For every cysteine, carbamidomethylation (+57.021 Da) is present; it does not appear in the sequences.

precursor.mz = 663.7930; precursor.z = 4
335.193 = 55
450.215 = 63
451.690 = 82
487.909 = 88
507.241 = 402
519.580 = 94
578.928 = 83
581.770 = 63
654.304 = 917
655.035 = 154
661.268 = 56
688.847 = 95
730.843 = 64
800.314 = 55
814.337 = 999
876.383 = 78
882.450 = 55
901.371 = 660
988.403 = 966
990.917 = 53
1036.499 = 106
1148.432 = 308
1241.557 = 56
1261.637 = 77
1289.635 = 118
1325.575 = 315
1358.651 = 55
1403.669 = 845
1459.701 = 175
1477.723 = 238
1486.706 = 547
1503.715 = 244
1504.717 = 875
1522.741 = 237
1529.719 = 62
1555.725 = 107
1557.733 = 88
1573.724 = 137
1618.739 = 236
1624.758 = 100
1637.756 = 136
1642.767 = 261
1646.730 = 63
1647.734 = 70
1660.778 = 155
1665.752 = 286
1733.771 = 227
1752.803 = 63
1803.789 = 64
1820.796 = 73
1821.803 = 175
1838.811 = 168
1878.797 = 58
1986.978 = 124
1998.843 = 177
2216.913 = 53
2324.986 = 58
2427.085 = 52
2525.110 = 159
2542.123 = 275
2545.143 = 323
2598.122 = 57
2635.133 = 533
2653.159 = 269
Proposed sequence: LK(hib)DELHHSGWNTCSSCFGDSTK (confidence 40%)
Marked peaks:
335.193 = 55 (y3)
450.215 = 63 (y4)
451.690 = 82 (?)
487.909 = 88 (?)
507.241 = 402 (y5)
519.580 = 94 (?)
578.928 = 83 (?)
581.770 = 63 (?)
654.304 = 917 (y6)
655.035 = 154 (?)
661.268 = 56 (?)
688.847 = 95 (?)
730.843 = 64 (?)
800.314 = 55 (?)
814.337 = 999 (y7)
876.383 = 78 (?)
882.450 = 55 (?)
901.371 = 660 (y8)
988.403 = 966 (y9)
990.917 = 53 (b16-H2O^2)
1036.499 = 106 (?)
1148.432 = 308 (y10)
1241.557 = 56 (?)
1261.637 = 77 (a10)
1289.635 = 118 (b10)
1325.575 = 315 (?)
1358.651 = 55 (?)
1403.669 = 845 (b11)
1459.701 = 175 (?)
1477.723 = 238 (?)
1486.706 = 547 (b12-H2O)
1503.715 = 244 (?)
1504.717 = 875 (b12)
1522.741 = 237 (?)
1529.719 = 62 (?)
1555.725 = 107 (?)
1557.733 = 88 (?)
1573.724 = 137 (?)
1618.739 = 236 (?)
1624.758 = 100 (?)
1637.756 = 136 (?)
1642.767 = 261 (?)
1646.730 = 63 (b13-H2O)
1647.734 = 70 (b13-NH3)
1660.778 = 155 (?)
1665.752 = 286 (?)
1733.771 = 227 (b14-H2O)
1752.803 = 63 (?)
1803.789 = 64 (?)
1820.796 = 73 (b15-H2O)
1821.803 = 175 (?)
1838.811 = 168 (b15)
1878.797 = 58 (?)
1986.978 = 124 (?)
1998.843 = 177 (b16)
2216.913 = 53 (?)
2324.986 = 58 (?)
2427.085 = 52 (?)
2525.110 = 159 (?)
2542.123 = 275 (?)
2545.143 = 323 (?)
2598.122 = 57 (?)
2635.133 = 533 (?)
2653.159 = 269 (?)

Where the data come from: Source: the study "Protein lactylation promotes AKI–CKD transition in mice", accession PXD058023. Biological source: Mus musculus. Sample details: material: kidney. enzyme=trypsin. Which instrument? timsTOF Pro. These are deconvoluted peaks, so an ion of higher charge, the precursor included, can appear at its 1+ m/z.